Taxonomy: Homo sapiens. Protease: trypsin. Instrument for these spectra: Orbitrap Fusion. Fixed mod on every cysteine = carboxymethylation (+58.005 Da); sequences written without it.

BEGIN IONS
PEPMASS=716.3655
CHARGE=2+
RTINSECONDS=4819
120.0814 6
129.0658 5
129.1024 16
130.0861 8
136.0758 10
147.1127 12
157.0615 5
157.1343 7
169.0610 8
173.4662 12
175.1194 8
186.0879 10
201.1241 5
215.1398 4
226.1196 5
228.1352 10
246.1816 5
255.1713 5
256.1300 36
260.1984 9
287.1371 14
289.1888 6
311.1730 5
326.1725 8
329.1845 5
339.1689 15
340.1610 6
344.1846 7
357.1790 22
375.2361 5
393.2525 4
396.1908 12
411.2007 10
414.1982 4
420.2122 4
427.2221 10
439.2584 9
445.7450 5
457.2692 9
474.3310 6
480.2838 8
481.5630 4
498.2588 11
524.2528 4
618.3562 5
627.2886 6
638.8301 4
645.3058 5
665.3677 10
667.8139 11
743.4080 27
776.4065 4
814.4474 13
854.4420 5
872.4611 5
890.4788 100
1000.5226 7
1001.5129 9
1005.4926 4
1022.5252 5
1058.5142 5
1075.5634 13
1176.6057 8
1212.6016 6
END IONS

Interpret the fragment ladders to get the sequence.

For precursor m/z 716.3655 and charge 2+: neutral mass 1430.716 Da.

y series from the C-terminal end, starting value H2O + H+ (19.018):
y1 147.1127: +128.0949 = K
y2 246.1816: +99.0689 = V
y3 393.2525: +147.0709 = F
y4 480.2838: +87.0313 = S
y6 665.3677: +185.0839 = a gap that could be A + N, or G + Q
y8 890.4788: +225.1111 = a gap that could be P + Q
y10 1075.5634: +185.0846 = a gap that could be A + N, or G + Q
y11 1176.6057: +101.0423 = T
MH+ minus the last y ion: 255.12 = a gap that this step does not resolve

b series, read from the N-terminus, starting from a proton (1.007):
b1 157.0615: +156.0542 = Q with the terminal +27.99
b2 256.1300: +99.0685 = V
b3 357.1790: +101.0490 = T
b4 414.1982: +57.0192 = G

Joining the ladders at b 414.1982 and y 890.4788: 128.05 = Q

Partial sequence: [Formyl]-QVTGQ<gap 225.1111><gap 185.0839>SFVK.

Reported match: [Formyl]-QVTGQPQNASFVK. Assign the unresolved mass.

225.1111: PQ, 225.111 by calculation
185.0839: NA, 185.080 by calculation
Total: 1430.715 Da calculated, 1430.716 Da from the precursor.

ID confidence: 0.90
Assignments: y8+ = 890.4788, b2+ = 256.1300, b3+ = 357.1790, y1-H2O+ = 129.1024, b3-H2O+ = 339.1689, TGQ internal = 287.1371, y10+ = 1075.5634, y1+ = 147.1127, b4-H2O+ = 396.1908, y6+ = 665.3677, a2+ = 228.1352, GQ internal = 186.0879, GQPQ internal = 411.2007, y9-NH3+ = 1001.5129, y4+ = 480.2838, y1-NH3+ = 130.0861, y11+ = 1176.6057, y9-H2O+ = 1000.5226, PQN internal = 340.1610, imm. F = 120.0814, a1+ = 129.0658, PQNASF internal = 645.3058, y10-NH3+ = 1058.5142, a3+ = 329.1845, y8++ = 445.7450, y8-H2O+ = 872.4611, b1+ = 157.0615, QP internal = 226.1196, VT internal = 201.1241, y2+ = 246.1816, b4+ = 414.1982, b5-H2O+ = 524.2528, y3+ = 393.2525, y7-NH3+ = 776.4065